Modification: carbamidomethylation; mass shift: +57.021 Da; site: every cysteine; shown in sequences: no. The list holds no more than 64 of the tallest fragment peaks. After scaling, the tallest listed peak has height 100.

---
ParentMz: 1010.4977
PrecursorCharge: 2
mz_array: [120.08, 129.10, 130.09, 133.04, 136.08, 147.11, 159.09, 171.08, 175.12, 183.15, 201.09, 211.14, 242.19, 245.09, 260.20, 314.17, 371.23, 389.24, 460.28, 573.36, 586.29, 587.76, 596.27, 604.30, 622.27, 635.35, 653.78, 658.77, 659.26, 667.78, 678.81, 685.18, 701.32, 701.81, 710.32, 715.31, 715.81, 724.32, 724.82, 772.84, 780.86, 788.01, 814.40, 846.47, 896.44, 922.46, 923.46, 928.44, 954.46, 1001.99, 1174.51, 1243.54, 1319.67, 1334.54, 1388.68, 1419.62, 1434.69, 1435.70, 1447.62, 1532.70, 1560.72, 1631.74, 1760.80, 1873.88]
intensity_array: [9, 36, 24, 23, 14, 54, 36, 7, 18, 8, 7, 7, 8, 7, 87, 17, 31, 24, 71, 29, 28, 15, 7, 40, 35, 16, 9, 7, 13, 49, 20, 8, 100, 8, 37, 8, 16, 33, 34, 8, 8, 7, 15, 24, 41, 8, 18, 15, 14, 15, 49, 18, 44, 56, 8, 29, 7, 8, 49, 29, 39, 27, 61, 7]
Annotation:
mz,ion
147.11,y1 +K
260.20,y2 +I
389.24,y3 +E
460.28,y4 +A
573.36,y5 +I
846.47,y7 +CI
1319.67,y11
1434.69,y12 +D
896.44,y15^2 +NSR
586.29,b5
701.32,b6 +D
814.40,b7 +L
928.44,b8 +N
1174.51,b10 +MD
587.76,b10^2
1334.54,b11 +C
667.78,b11^2
1447.62,b12 +I
724.32,b12^2
1560.72,b13 +I
780.86,b13^2
1631.74,b14 +A
1760.80,b15 +E
1873.88,b16 +I
129.10,y1-H2O
130.09,y1-NH3
242.19,y2-H2O
371.23,y3-H2O
658.77,b11-H2O^2
659.26,b11-NH3^2
715.31,b12-H2O^2
715.81,b12-NH3^2
1001.99,precursor-NH3^2
201.09,internal AE
314.17,internal IAE
133.04,imm. C(cam)
724.82,b12^2 13C
1435.70,y12 13C
Proposed peptide: LDNSRDLNMDCIIAEIK [99%]
Mods: only the fixed ones
Explained intensity: 74%
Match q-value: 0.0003

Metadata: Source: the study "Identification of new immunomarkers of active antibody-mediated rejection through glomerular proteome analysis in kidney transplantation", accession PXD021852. Material from Homo sapiens was analysed. Recorded for this sample: material: laser-microdissected glomeruli from FFPE kidney allograft biopsy. Peptides were produced with trypsin as the protease. Tandem mass spectra were obtained on Orbitrap Fusion Lumos.